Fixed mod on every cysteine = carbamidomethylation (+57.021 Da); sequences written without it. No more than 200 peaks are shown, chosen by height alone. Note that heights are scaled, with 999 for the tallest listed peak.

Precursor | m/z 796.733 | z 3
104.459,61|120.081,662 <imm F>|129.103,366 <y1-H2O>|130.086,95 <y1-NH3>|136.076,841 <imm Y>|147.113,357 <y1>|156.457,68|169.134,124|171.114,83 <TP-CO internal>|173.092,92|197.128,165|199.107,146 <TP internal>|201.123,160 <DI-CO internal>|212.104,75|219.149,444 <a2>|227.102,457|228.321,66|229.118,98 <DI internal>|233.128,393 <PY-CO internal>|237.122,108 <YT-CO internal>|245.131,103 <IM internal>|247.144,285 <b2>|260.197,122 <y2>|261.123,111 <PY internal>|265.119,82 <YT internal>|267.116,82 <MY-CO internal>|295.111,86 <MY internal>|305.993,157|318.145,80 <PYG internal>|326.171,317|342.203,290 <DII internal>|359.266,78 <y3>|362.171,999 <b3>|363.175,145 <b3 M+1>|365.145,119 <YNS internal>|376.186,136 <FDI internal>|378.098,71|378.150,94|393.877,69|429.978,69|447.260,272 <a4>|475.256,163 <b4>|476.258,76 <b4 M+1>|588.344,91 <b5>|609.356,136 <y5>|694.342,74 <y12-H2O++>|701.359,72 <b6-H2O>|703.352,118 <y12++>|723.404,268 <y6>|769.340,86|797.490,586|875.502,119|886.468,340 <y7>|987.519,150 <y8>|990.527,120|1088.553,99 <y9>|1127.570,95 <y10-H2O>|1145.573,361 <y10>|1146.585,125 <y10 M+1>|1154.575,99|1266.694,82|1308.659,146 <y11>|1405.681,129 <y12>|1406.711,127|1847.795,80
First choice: VFDIIMYTPYGTTYNSYVLK
Posterior probability: 0.99
PTMs: none; Elemental formula: C114H166N22O32S; Cleavages seen: 15 of 19; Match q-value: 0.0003; Protein: Oxidoreductase (CD630_16230, Q186H7); Species: Clostridioides difficile; Stretches of unproven order: V1-F2, M6-T8, S16-Y17

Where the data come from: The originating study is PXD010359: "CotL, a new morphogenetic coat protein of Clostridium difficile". The sample is from Clostridioides difficile 630. Protease: trypsin. These are HCD spectra acquired on Q Exactive HF.